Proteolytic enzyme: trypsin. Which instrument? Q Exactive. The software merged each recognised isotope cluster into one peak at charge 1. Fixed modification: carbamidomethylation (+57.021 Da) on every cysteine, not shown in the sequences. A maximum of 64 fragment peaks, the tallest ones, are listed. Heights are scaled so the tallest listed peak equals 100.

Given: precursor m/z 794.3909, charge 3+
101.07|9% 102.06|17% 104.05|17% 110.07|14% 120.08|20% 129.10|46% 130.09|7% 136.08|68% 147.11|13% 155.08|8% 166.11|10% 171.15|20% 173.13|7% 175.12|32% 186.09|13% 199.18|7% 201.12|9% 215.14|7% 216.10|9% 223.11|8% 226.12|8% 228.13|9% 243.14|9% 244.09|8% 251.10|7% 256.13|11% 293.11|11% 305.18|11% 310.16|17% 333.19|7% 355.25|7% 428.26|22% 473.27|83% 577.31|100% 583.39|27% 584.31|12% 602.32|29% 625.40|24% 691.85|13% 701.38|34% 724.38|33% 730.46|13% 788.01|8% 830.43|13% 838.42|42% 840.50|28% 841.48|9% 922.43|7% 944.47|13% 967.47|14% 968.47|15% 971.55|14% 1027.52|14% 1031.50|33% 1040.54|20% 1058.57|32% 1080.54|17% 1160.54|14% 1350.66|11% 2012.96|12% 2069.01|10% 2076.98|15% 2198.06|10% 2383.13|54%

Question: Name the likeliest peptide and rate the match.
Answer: LRELITNMSYESNEVEPASAK
Certainty: 0.99
Also possible: none found

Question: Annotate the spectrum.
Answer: Imm-E 102.06; Imm-M 104.05; y1-H2O 129.10; y1-NH3 130.09; Imm-Y 136.08; y1 147.11; y2-NH3 201.12; int IT 215.14; int TN 216.10; int SY-CO 223.11; y5-H2O^2+ 228.13; int EL 243.14; int NE 244.09; int SY 251.10; int PAS 256.13; int YE 293.11; y3 305.18; y5 473.27; y6-H2O 584.31; y6 602.32; b5 625.40; y7 701.38; y8 830.43; b7 840.50; y9 944.47; b8 971.55; y10 1031.50; b9 1058.57; y11 1160.54; b11 1350.66; b18 2076.98

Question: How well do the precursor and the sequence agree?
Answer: Compared with the calculated m/z (794.3933), the error amounts to -3.0 ppm.

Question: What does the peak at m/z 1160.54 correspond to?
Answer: The signal at m/z 1160.54 corresponds to y11, namely the last 11 residues (ESNEVEPASAK), charge 1+.

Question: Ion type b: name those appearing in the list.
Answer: b5, b7, b8, b9, b11 and b18.

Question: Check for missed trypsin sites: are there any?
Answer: The peptide has 1, after R2.